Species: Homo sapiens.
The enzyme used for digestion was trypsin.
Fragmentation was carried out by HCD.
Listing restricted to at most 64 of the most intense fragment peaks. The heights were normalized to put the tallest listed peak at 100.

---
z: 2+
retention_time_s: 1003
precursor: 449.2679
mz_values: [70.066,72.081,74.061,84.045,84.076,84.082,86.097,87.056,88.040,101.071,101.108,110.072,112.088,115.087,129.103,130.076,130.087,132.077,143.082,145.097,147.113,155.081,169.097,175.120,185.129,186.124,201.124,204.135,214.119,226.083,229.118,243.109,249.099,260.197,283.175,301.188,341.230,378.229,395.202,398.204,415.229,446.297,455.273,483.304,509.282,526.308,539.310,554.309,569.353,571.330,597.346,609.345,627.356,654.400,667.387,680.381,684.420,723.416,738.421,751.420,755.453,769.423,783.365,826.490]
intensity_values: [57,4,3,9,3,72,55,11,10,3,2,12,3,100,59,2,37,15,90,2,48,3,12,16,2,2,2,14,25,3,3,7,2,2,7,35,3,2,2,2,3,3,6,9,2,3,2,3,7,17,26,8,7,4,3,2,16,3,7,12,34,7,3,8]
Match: AAALRNPGK (confidence 0.99)
Formula: C38H68N14O11 | Calculated mass: 896.5192 Da | Matched intensity: 83% | Source protein: N-terminal kinase-like protein (SCYL1, Q96KG9) | Position in protein: 223-231
What each peak is: y1+ = 147.113, y2+ = 204.135, y3+ = 301.188, y4+ = 415.229, y5+ = 571.330, y6+ = 684.420, y7+ = 755.453, y7++ = 378.229, y8+ = 826.490, b2+ = 143.082, b3+ = 214.119, b5+ = 483.304, b6+ = 597.346, b8+ = 751.420, y1-H2O+ = 129.103, y1-NH3+ = 130.087, y3-H2O+ = 283.175, y4-NH3+ = 398.204, y5-NH3+ = 554.309, y6-NH3+ = 667.387, y7-NH3+ = 738.421, a2+ = 115.087, a3+ = 186.124, a6+ = 569.353, internal PG = 155.081, internal AL = 185.129, internal ALR = 341.230, internal ALRN = 455.273, imm P = 70.066, imm K-NH3 = 84.082, imm L/I = 86.097, imm N = 87.056, imm K = 101.108, imm R-NH3 = 112.088